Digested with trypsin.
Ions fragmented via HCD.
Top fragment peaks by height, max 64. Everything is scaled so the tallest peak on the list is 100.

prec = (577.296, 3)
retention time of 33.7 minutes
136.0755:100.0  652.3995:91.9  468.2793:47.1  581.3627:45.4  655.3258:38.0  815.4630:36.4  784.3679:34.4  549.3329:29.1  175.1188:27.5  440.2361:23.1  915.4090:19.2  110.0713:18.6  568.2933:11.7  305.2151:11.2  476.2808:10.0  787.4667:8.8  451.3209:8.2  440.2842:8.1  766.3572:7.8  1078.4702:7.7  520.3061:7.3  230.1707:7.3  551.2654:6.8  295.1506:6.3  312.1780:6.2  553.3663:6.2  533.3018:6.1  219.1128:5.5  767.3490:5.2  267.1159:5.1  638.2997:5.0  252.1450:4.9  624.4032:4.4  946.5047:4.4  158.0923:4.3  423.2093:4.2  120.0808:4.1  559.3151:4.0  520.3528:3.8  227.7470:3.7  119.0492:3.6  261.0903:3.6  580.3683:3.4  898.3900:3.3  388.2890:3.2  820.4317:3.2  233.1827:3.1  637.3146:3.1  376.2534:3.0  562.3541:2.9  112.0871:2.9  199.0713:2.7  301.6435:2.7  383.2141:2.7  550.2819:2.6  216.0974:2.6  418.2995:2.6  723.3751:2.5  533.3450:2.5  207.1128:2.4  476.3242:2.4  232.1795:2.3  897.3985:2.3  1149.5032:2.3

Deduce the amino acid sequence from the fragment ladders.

Precursor at m/z 577.296 and 3+, hence neutral mass 1728.866 Da.

We read the y series from the C-terminus, starting from water plus a proton (19.018):
y1 175.1188: +156.1010 = R
y2 312.1780: +137.0592 = H
y3 383.2141: +71.0361 = A
y4 440.2361: +57.0220 = G
y5 568.2933: +128.0572 = Q
y6 655.3258: +87.0325 = S
y7 784.3679: +129.0421 = E
y8 915.4090: +131.0411 = M
y9 1078.4702: +163.0612 = Y
y10 1149.5032: +71.0330 = A
Spacing between the final y ion and MH+: 580.37 = maybe L/I + Y, after taking off the terminal +304.21; order not shown

Start at 1.007 (a proton) and follow the b series from the N-terminus:
b1 468.2793: +467.2720 = Y with the terminal +304.21
b2 581.3627: +113.0834 = L/I
b3 652.3995: +71.0368 = A
b4 815.4630: +163.0635 = Y
b5 946.5047: +131.0417 = M

The matched peptide reads [TMTpro]-YIAYMESQGAHR and has a calculated mass of 1728.858 Da. The masses do not tell L from I, so that choice is not read from the ladders.

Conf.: very high, 99%
Ions assigned:
y(1): 175.1188
y(2): 312.1780
y(3): 383.2141
y(4): 440.2361
y(5): 568.2933
y(6): 655.3258
y(7): 784.3679
y(8): 915.4090
y(9): 1078.4702
y(10): 1149.5032
b(1): 468.2793
b(2): 581.3627
b(3): 652.3995
b(4): 815.4630
b(5): 946.5047
y(1)-NH3: 158.0923
y(2)-NH3: 295.1506
y(4)-NH3: 423.2093
y(5)-NH3: 551.2654
y(6)-H2O: 637.3146
y(6)-NH3: 638.2997
y(7)-H2O: 766.3572
y(7)-NH3: 767.3490
y(8)-H2O: 897.3985
y(8)-NH3: 898.3900
a(1): 440.2842
a(2): 553.3663
a(3): 624.4032
a(4): 787.4667
internal SQ: 216.0974
internal ME: 261.0903
immonium H: 110.0713
immonium R-NH3: 112.0871
immonium Y: 136.0755
cleaved tag: 305.2151